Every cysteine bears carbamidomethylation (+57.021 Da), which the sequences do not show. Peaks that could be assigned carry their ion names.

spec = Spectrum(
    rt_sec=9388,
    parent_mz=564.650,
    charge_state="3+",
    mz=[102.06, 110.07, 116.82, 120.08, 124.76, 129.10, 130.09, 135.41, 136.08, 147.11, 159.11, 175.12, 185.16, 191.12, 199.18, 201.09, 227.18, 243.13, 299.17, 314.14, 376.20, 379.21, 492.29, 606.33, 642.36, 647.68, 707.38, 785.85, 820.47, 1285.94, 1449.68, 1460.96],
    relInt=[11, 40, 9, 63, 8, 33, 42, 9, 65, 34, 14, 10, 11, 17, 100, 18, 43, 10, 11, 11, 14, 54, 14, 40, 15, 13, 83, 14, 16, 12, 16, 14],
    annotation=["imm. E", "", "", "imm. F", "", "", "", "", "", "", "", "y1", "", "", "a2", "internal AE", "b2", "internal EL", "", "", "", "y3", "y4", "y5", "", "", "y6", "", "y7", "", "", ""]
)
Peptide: LIAELGSTSITNLGFR (90%)
Modified residues: none; Calculated mass: 1690.9254 Da; Intensity explained: 54%; Bond coverage: 7 of 15; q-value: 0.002

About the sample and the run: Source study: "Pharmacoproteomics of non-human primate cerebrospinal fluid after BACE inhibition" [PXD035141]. Derived from Macaca mulatta. The sample: material: cerebrospinal fluid. The digestion used trypsin. Spectra from Q Exactive, fragmentation method HCD.